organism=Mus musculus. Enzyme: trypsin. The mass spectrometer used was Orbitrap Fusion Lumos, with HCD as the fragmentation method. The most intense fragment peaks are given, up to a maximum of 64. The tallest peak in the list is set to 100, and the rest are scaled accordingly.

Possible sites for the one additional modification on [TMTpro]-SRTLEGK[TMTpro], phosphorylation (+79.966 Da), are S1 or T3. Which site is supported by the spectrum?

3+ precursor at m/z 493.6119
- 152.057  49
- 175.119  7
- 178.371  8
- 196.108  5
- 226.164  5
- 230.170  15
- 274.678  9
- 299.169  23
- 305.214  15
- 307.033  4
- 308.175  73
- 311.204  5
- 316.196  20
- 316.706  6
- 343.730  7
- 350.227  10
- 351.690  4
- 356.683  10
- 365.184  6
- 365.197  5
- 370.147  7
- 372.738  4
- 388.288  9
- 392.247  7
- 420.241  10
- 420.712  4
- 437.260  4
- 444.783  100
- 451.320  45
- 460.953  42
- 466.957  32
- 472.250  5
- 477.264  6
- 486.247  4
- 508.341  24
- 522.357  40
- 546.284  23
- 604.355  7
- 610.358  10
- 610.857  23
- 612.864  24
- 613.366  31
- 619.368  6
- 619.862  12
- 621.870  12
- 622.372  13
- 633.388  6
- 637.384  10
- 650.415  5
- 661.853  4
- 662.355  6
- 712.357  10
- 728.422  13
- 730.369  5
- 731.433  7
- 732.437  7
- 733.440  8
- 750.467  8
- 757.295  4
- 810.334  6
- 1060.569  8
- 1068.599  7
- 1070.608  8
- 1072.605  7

Site: T3. Peptide: [TMTpro]-SRT[Phospho]LEGK[TMTpro]. b2++ at 274.678 and b1 at 392.247 will fit T3 but will not fit S1.

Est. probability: 98%
Peak labels: y1 +K[TMTpro] = 451.320, y1++ = 226.164, y2 +G = 508.341, y3 +E = 637.384, y4 +L = 750.467, b1 +[TMTpro]-S = 392.247, b2++ +R = 274.678, b3++ +T[Phospho] = 365.184, b5++ +LE = 486.247, y3-H2O = 619.368, y4-NH3 = 733.440, b3-H3PO4++ = 316.196, b4-H3PO4++ = 372.738, b5-H3PO4++ = 437.260, precursor-H3PO4+++ = 460.953, intact tag = 305.214